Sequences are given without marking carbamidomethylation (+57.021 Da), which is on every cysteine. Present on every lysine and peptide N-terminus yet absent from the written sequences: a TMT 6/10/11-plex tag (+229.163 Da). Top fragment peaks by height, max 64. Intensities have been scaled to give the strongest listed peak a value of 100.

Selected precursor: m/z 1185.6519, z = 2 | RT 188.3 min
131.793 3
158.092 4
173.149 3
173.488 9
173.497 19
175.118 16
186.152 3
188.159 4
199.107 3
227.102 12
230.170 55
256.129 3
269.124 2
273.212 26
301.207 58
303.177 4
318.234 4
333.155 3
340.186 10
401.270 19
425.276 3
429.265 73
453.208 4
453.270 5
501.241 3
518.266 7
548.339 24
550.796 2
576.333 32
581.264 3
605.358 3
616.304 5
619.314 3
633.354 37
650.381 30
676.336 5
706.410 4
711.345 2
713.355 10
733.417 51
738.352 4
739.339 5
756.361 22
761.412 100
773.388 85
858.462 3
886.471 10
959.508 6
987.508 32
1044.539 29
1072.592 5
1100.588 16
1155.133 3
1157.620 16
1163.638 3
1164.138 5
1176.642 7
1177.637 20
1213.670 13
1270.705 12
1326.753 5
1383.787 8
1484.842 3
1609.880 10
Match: AQFGQPEILLGTIPGTGGTQR (0.99)
Mods: only the fixed ones; Explained intensity: 85%; Bonds covered: 18 of 20; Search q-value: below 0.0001; Neutral mass: 2369.289 Da
Identified fragments:
mz,ion
761.412,b5+
773.388,y8+
429.265,b2+
301.207,b1+
230.170,intact tag
733.417,a5+
633.354,b4+
987.508,b7+
576.333,b3+
1044.539,y11+
273.212,a1+
548.339,a3+
756.361,y8-NH3+
401.270,a2+
1100.588,b8+
175.118,y1+
1157.620,y12+
1213.670,b9+
227.102,PE internal
1270.705,y13+
1609.880,y16+
340.186,PEI internal
886.471,y9+
1383.787,b11+
518.266,y5+
1176.642,parent-H2O++
959.508,a7+
453.270,PEIL internal
676.336,y7+
1326.753,b10+
1072.592,a8+
158.092,y1-NH3+
303.177,y2+
333.155,QFG internal
199.107,PE-CO internal
605.358,a4+
858.462,b6+
256.129,PGT internal
501.241,y5-NH3+
619.314,y6+

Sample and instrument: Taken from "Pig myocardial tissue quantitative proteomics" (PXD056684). Taxon: Sus scrofa domesticus. The sample: strain: Large White; material: myocardial tissue. The protease used was trypsin. Acquired on Orbitrap Fusion with HCD.